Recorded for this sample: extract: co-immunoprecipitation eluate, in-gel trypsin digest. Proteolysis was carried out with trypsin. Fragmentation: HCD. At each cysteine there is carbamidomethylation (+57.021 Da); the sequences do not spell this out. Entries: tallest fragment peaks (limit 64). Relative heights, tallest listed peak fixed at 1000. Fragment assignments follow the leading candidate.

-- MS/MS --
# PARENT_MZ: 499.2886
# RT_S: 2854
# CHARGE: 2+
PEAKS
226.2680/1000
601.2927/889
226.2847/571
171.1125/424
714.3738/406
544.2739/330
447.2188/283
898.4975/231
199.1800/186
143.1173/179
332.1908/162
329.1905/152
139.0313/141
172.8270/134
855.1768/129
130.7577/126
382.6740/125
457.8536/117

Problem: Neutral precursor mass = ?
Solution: Computed: 996.563 Da. Method: (m/z − 1.00728) × 2.

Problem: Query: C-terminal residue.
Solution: K, lysine.

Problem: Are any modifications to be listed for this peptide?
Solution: Yes. Present: deamidation on N7.

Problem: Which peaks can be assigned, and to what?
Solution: y4 (332.19); y5 +N(+0.98) (447.22); y6 +P (544.27); y7 +G (601.29); y8 +I (714.37); y10 +AI (898.50); b2 +VA (171.11); a2 (143.12)

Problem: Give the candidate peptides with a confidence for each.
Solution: VAIIGPN(+0.98)GAGK
Estimated confidence: 98%

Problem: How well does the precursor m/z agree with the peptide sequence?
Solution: We calculate m/z 499.2875, so the error is +2.3 ppm.

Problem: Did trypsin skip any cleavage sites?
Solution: Zero.